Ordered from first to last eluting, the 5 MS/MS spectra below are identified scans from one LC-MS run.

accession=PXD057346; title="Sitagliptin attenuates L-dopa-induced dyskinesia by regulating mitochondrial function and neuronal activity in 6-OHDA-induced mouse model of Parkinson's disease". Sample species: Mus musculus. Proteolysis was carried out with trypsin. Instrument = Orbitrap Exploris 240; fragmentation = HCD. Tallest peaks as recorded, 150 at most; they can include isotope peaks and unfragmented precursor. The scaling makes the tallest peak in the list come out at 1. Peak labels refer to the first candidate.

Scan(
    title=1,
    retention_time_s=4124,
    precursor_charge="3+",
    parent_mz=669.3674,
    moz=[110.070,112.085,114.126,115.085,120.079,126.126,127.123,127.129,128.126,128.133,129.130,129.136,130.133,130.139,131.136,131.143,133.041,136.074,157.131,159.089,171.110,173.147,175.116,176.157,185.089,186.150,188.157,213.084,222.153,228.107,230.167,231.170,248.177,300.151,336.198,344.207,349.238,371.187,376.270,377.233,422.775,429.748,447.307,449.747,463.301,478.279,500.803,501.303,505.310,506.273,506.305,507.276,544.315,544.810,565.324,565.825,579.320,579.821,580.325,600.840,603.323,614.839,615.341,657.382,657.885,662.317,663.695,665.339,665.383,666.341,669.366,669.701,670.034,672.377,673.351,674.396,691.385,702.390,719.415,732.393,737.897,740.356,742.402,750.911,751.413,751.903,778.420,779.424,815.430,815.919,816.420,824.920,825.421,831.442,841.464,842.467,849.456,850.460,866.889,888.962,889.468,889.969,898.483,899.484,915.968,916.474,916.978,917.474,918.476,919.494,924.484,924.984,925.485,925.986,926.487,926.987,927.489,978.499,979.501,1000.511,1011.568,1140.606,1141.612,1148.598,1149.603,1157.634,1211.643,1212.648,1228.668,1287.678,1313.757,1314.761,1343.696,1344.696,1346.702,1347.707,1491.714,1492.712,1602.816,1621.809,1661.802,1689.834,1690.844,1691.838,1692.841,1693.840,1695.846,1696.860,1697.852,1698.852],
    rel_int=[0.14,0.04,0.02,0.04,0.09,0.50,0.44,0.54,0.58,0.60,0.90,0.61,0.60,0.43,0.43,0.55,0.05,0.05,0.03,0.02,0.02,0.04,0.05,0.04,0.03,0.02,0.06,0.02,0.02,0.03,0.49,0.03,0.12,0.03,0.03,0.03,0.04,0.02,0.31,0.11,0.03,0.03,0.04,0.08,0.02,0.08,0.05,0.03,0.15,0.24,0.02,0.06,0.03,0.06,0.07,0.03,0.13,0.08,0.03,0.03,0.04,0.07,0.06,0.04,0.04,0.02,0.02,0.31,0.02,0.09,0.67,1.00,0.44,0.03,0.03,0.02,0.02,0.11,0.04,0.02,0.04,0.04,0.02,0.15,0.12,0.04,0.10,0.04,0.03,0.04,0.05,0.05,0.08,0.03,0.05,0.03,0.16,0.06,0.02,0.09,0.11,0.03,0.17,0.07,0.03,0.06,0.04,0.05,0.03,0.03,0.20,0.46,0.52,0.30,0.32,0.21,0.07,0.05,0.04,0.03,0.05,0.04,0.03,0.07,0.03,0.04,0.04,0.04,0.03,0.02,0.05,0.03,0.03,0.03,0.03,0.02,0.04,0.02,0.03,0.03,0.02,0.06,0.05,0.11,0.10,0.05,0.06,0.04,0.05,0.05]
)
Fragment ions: 669.701 (precursor^3 M+1) | 129.130 (tag reporter) | 669.366 (precursor^3) | 129.136 (tag reporter) | 130.133 (tag reporter) | 128.133 (tag reporter) | 128.126 (tag reporter) | 131.143 (tag reporter) | 127.129 (tag reporter) | 126.126 (tag reporter) | 230.167 (whole tag) | 670.034 (precursor^3 M+2) | 127.123 (tag reporter) | 131.136 (tag reporter) | 130.139 (tag reporter) | 376.270 (y1) | 665.339 (y3) | 506.273 (b2) | 898.483 (b6-NH3) | 849.456 (y5) | 750.911 (y11^2) | 505.310 (y2) | 579.320 (b8^2) | 751.413 (y11^2 M+1) | 377.233 (b1) | 702.390 (b4) | 778.420 (y4) | 666.341 (y3 M+1) | 120.079 (immonium F) | 478.279 (a2) | 579.821 (b8^2 M+1) | 449.747 (b6-NH3^2) | 614.839 (b9^2) | 899.484 (b6-NH3 M+1) | 1148.598 (y8) | 850.460 (y5 M+1) | 615.341 (b9^2 M+1) | 507.276 (b2 M+1) | 133.041 (immonium C(cam)) | 816.420 (b12^2 M+1) | 978.499 (y6) | 1011.568 (b7-NH3) | 841.464 (b5-NH3) | 112.085 (immonium R-NH3) | 1211.643 (b9-NH3) | 815.919 (b12^2) | 603.323 (b3) | 779.424 (y4 M+1) | 349.238 (a1) | 1140.606 (b8-NH3) | 979.501 (y6 M+1) | 1212.648 (b9-NH3 M+1) | 1157.634 (b8) | 1149.603 (y8 M+1) | 429.748 (b5^2) | 1141.612 (b8-NH3 M+1) | 231.170 (whole tag M+1) | 815.430 (y12^2) | 842.467 (b5-NH3 M+1) | 300.151 (int. GLE) | 580.325 (b8^2 M+2) | 1228.668 (b9) | 831.442 (y5-H2O) | 171.110 (int. GL) | 663.695 (precursor-NH3^3) | 674.396 (a4) | 1287.678 (y9-NH3) | 371.187 (int. GLEA)
First choice: (+229.16)-FEPVRGLEAIC(+57.02)EK(+229.16) (confidence 0.99)
Mods: a TMT 6/10/11-plex tag on the N-terminus, carbamidomethylation on C11 and a TMT 6/10/11-plex tag on K13 | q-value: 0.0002 | Protein's organism: Mus musculus | Neutral mass: 2005.080 Da

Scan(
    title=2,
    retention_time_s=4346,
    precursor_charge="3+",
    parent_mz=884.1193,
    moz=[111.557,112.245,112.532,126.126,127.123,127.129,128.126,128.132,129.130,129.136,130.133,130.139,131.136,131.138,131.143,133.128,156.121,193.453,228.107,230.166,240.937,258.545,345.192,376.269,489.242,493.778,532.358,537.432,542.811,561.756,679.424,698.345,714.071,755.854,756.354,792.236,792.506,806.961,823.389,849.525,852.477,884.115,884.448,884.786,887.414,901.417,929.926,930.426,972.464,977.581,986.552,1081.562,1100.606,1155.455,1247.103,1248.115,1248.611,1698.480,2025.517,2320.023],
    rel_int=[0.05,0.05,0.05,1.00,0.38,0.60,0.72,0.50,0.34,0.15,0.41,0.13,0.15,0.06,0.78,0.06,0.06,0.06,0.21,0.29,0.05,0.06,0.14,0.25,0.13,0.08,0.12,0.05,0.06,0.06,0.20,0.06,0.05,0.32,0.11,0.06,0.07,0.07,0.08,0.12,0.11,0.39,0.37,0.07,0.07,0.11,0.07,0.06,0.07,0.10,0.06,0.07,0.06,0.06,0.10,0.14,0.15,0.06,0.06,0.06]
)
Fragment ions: 126.126 (tag reporter) | 131.143 (tag reporter) | 128.126 (tag reporter) | 127.129 (tag reporter) | 128.132 (tag reporter) | 130.133 (tag reporter) | 884.115 (precursor^3) | 127.123 (tag reporter) | 884.448 (precursor^3 M+1) | 129.130 (tag reporter) | 755.854 (b9^2) | 230.166 (whole tag) | 376.269 (y1) | 679.424 (y4) | 129.136 (tag reporter) | 131.136 (tag reporter) | 345.192 (b1) | 130.139 (tag reporter) | 489.242 (b3) | 532.358 (y3) | 849.525 (y6) | 901.417 (b11^2) | 756.354 (b9^2 M+1) | 977.581 (y7) | 929.926 (b12^2) | 884.786 (precursor^3 M+2) | 1081.562 (y14^2) | 792.506 (y5) | 806.961 (y10^2) | 930.426 (b12^2 M+1) | 698.345 (b8^2) | 131.138 (tag reporter)
First choice: (+229.16)-DGSPYC(+57.02)EK(+229.16)DYQGLFGVK(+229.16) (confidence 0.99)
Mods: a TMT 6/10/11-plex tag on the N-terminus, carbamidomethylation on C6, a TMT 6/10/11-plex tag on K8 and a TMT 6/10/11-plex tag on K17 | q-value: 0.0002 | Neutral mass: 2649.336 Da

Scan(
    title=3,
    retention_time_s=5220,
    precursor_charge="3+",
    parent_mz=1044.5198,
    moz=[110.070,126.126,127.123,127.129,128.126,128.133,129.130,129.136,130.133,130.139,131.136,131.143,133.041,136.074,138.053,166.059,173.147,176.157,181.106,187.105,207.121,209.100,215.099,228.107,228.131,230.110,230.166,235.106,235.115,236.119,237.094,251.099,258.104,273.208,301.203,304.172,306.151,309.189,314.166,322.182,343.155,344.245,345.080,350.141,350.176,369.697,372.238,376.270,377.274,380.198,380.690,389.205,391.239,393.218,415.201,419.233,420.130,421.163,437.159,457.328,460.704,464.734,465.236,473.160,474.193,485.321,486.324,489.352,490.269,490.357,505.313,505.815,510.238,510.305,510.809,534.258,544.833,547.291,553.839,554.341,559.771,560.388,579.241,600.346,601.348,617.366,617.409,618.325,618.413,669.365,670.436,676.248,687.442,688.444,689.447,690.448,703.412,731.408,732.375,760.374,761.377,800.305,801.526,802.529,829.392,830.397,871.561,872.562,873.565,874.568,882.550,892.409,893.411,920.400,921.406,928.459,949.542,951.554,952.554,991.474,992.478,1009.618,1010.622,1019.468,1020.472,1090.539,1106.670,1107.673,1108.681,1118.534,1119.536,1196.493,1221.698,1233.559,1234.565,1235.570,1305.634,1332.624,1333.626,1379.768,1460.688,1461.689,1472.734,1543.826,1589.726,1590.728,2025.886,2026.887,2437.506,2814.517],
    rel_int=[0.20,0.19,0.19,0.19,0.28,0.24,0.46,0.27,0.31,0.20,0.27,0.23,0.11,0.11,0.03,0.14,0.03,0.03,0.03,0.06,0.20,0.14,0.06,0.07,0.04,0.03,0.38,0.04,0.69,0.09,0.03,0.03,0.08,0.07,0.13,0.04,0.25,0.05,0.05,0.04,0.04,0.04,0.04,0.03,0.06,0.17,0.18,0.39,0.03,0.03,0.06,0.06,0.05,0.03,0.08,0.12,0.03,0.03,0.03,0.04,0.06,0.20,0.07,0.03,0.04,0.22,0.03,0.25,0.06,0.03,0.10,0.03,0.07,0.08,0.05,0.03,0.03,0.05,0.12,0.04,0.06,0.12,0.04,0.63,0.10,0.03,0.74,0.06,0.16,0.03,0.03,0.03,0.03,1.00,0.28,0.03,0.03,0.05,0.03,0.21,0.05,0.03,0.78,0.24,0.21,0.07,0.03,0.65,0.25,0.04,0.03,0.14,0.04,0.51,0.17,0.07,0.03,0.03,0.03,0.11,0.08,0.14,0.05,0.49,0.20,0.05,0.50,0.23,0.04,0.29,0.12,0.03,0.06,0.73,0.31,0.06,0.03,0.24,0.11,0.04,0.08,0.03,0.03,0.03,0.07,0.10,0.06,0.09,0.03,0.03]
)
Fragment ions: 688.444 (y5) | 801.526 (y6) | 617.409 (y4) | 1233.559 (b9) | 235.115 (int. PH) | 872.562 (y7) | 600.346 (b4) | 920.400 (b6) | 1106.670 (y9) | 1019.468 (b7) | 129.130 (tag reporter) | 376.270 (y1) | 230.166 (whole tag) | 1234.565 (b9 M+1) | 130.133 (tag reporter) | 1118.534 (b8) | 128.126 (tag reporter) | 689.447 (y5 M+1) | 131.136 (tag reporter) | 129.136 (tag reporter) | 489.352 (y2) | 306.151 (int. PHA) | 873.565 (y7 M+1) | 128.133 (tag reporter) | 802.529 (y6 M+1) | 1332.624 (b10) | 131.143 (tag reporter) | 1107.673 (y9 M+1) | 485.321 (b3) | 760.374 (b5) | 1020.472 (b7 M+1) | 207.121 (int. PH-CO) | 110.070 (immonium H) | 130.139 (tag reporter) | 127.129 (tag reporter) | 126.126 (tag reporter) | 127.123 (tag reporter) | 372.238 (b2) | 921.406 (b6 M+1) | 618.413 (y4 M+1) | 209.100 (int. HA) | 1009.618 (y8) | 892.409 (a6) | 301.203 (b1) | 1119.536 (b8 M+1) | 419.233 (int. PHAI) | 553.839 (y9^2) | 560.388 (y3) | 1333.626 (b10 M+1) | 136.074 (immonium Y) | 133.041 (immonium C(cam)) | 991.474 (a7) | 601.348 (b4 M+1) | 505.313 (y8^2) | 1590.728 (b12 M+1) | 2026.887 (b16 M+1) | 236.119 (int. PH M+1) | 1460.688 (b11) | 258.104 (int. QE) | 992.478 (a7 M+1) | 273.208 (a1) | 1589.726 (b12) | 490.269 (int. PHAIA) | 1235.570 (b9 M+2) | 215.099 (int. VD) | 2025.886 (b16) | 1221.698 (y10) | 187.105 (int. VD-CO) | 547.291 (int. PHAIAG) | 761.377 (b5 M+1) | 314.166 (int. VVD) | 1090.539 (a8) | 1010.622 (y8 M+1) | 344.245 (a2) | 457.328 (a3) | 322.182 (int. HAI) | 1379.768 (y12) | 228.131 (int. VQ) | 874.568 (y7 M+2) | 343.155 (int. DVQ) | 474.193 (int. C(+57.02)VVD) | 893.411 (a6 M+1) | 1108.681 (y9 M+2) | 554.341 (y9^2 M+1) | 350.141 (int. DPH) | 505.815 (y8^2 M+1) | 437.159 (int. YSAD) | 732.375 (a5) | 377.274 (y1 M+1) | 230.110 (int. QE-CO) | 181.106 (int. HA-CO) | 420.130 (int. C(+57.02)C(+57.02)V) | 421.163 (int. QEY) | 690.448 (y5 M+2) | 486.324 (b3 M+1) | 1461.689 (b11 M+1) | 490.357 (y2 M+1) | 393.218 (int. HAIA) | 251.099 (int. YS)
First choice: (+229.16)-AALDC(+57.02)C(+57.02)VVDVQEYSADPHAIAGALK(+229.16) (confidence 0.99)
Mods: a TMT 6/10/11-plex tag on the N-terminus, carbamidomethylation on C5, carbamidomethylation on C6 and a TMT 6/10/11-plex tag on K25 | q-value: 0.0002 | Protein's organism: Mus musculus | Neutral mass: 3130.538 Da

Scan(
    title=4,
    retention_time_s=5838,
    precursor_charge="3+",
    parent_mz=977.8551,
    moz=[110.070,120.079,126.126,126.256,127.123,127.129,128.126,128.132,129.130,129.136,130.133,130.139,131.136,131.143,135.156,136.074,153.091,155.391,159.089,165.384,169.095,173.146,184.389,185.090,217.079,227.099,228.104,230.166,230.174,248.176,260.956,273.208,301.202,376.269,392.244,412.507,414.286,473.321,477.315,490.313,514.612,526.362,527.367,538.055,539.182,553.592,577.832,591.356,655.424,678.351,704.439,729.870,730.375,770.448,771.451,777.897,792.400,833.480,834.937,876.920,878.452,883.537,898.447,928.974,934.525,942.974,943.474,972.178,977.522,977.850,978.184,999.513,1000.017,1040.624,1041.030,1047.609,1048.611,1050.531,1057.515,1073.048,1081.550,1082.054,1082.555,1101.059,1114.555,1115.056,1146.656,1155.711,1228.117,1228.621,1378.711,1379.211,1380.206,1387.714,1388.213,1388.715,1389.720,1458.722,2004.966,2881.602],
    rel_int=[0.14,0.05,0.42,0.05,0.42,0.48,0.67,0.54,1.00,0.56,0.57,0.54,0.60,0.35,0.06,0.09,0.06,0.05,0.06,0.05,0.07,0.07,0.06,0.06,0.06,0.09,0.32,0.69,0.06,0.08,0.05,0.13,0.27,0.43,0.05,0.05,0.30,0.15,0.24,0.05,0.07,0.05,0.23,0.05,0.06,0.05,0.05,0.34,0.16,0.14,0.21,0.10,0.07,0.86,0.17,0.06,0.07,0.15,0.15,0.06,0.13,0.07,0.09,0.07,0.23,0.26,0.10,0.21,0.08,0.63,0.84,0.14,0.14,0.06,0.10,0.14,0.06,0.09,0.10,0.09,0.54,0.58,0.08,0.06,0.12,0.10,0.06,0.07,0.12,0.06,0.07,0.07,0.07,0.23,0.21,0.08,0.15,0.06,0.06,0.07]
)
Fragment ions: 129.130 (tag reporter) | 770.448 (b5) | 978.184 (precursor^3 M+1) | 230.166 (whole tag) | 128.126 (tag reporter) | 977.850 (precursor^3) | 131.136 (tag reporter) | 1082.054 (y17^2 M+1) | 130.133 (tag reporter) | 129.136 (tag reporter) | 1081.550 (y17^2) | 130.139 (tag reporter) | 128.132 (tag reporter) | 127.129 (tag reporter) | 376.269 (y1) | 127.123 (tag reporter) | 126.126 (tag reporter) | 131.143 (tag reporter) | 591.356 (y3) | 414.286 (b2) | 301.202 (b1) | 942.974 (b15^2) | 477.315 (y2) | 934.525 (y6) | 527.367 (b3) | 704.439 (y4) | 972.178 (precursor-NH3^3) | 771.451 (b5 M+1) | 655.424 (b4) | 834.937 (b13^2) | 833.480 (y5) | 1000.017 (b16^2 M+1) | 1047.609 (y7) | 999.513 (b16^2) | 273.208 (a1) | 878.452 (b14^2) | 1228.117 (b20^2) | 1114.555 (b18^2) | 943.474 (b15^2 M+1) | 1041.030 (b17-H2O^2) | 1115.056 (b18^2 M+1) | 729.870 (b11^2) | 1073.048 (y17-NH3^2) | 1082.555 (y17^2 M+2) | 730.375 (b11^2 M+1) | 883.537 (b6) | 217.079 (int. SE) | 1228.621 (b20^2 M+1) | 1458.722 (b11) | 1048.611 (y7 M+1) | 577.832 (b8^2)
First choice: (+229.16)-ALIQDIRDC(+57.02)SGPLSELTELNTK(+229.16) (confidence 0.99)
Mods: a TMT 6/10/11-plex tag on the N-terminus, carbamidomethylation on C9 and a TMT 6/10/11-plex tag on K22 | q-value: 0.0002 | Protein's organism: Mus musculus | Neutral mass: 2930.543 Da

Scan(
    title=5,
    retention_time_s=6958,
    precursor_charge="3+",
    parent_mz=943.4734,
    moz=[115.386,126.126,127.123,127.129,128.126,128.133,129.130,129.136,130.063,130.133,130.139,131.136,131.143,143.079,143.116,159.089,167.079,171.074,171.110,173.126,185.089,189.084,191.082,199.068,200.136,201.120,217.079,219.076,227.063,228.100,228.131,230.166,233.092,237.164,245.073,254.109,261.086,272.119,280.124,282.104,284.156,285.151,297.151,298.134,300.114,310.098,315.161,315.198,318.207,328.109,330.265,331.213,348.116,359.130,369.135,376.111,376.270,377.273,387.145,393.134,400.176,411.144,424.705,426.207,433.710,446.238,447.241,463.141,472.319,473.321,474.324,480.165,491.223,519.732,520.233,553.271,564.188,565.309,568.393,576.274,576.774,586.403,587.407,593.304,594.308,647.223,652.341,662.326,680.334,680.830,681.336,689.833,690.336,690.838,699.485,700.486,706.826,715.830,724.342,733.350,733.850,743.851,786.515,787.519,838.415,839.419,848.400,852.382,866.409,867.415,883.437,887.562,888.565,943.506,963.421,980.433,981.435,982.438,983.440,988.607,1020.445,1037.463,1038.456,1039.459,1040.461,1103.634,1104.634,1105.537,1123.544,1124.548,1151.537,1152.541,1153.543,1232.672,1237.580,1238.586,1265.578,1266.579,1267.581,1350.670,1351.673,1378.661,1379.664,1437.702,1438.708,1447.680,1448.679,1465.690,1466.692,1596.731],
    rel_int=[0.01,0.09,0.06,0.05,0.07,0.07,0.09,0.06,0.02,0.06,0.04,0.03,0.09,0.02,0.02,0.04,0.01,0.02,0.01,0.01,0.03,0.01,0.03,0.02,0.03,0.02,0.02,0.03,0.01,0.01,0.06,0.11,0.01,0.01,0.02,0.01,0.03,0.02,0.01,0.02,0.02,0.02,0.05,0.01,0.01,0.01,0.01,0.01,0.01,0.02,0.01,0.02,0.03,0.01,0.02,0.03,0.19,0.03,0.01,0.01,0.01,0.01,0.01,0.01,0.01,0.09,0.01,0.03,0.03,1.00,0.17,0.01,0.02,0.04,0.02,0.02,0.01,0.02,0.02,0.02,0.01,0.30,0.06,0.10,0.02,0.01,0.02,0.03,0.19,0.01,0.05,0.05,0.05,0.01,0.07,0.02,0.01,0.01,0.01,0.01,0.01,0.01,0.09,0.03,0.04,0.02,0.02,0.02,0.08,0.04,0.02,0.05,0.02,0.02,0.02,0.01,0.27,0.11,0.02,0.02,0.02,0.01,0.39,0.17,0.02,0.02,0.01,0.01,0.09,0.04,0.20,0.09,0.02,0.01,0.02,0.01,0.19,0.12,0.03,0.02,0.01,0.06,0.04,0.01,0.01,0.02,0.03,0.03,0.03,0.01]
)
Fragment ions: 473.321 (y2) | 1038.456 (b7) | 586.403 (y3) | 981.435 (b6) | 1151.537 (b8) | 376.270 (y1) | 1265.578 (b9) | 680.334 (b4) | 474.324 (y2 M+1) | 1039.459 (b7 M+1) | 1266.579 (b9 M+1) | 982.438 (b6 M+1) | 230.166 (whole tag) | 593.304 (b3) | 126.126 (tag reporter) | 1152.541 (b8 M+1) | 131.143 (tag reporter) | 786.515 (y5) | 1123.544 (a8) | 129.130 (tag reporter) | 446.238 (b2) | 866.409 (b5) | 699.485 (y4) | 128.126 (tag reporter) | 128.133 (tag reporter) | 1378.661 (b10) | 130.133 (tag reporter) | 127.123 (tag reporter) | 587.407 (y3 M+1) | 228.131 (int. IN) | 129.136 (tag reporter) | 127.129 (tag reporter) | 681.336 (b4 M+1) | 297.151 (int. NLS-H2O) | 887.562 (y6) | 838.415 (a5) | 1379.664 (b10 M+1) | 159.089 (immonium W) | 130.139 (tag reporter) | 867.415 (b5 M+1) | 1124.548 (a8 M+1) | 787.519 (y5 M+1) | 1465.690 (b11) | 200.136 (int. IN-CO) | 131.136 (tag reporter) | 219.076 (int. SM) | 191.082 (int. SM-CO) | 1466.692 (b11 M+1) | 1267.581 (b9 M+2) | 662.326 (b4-H2O) | 261.086 (int. ME) | 348.116 (int. SME) | 376.111 (int. MED) | 377.273 (y1 M+1) | 463.141 (int. SMED) | 1448.679 (b11-H2O M+1) | 568.393 (y3-H2O) | 1447.680 (b11-H2O) | 217.079 (int. DT) | 1040.461 (b7 M+2) | 143.116 (int. GI-CO) | 1103.634 (y8) | 201.120 (int. LS) | 285.151 (int. GIN) | 171.074 (int. TS-H2O) | 245.073 (int. ED) | 1350.670 (a10) | 1237.580 (a9) | 988.607 (y7) | 963.421 (b6-H2O) | 652.341 (a4) | 700.486 (y4 M+1) | 888.565 (y6 M+1) | 839.419 (a5 M+1) | 199.068 (int. DT-H2O) | 1153.543 (b8 M+2) | 594.308 (b3 M+1) | 848.400 (b5-H2O) | 331.213 (b1) | 1020.445 (b7-H2O) | 983.440 (b6 M+2) | 565.309 (a3) | 233.092 (int. ME-CO) | 315.161 (int. NLS) | 1232.672 (y9) | 227.063 (int. ED-H2O) | 1238.586 (a9 M+1) | 189.084 (int. TS) | 171.110 (int. GI) | 447.241 (b2 M+1) | 237.164 (y2^2) | 359.130 (int. WDG) | 1104.634 (y8 M+1) | 173.126 (int. LS-CO) | 1351.673 (a10 M+1) | 1438.708 (a11 M+1) | 1596.731 (b12) | 1437.702 (a11) | 400.176 (int. DGIN)
First choice: (+229.16)-TDFSWDGINLSMEDTTSILPK(+229.16) (confidence 0.99)
Mods: a TMT 6/10/11-plex tag on the N-terminus and a TMT 6/10/11-plex tag on K21 | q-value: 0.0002 | Protein's organism: Mus musculus | Neutral mass: 2827.398 Da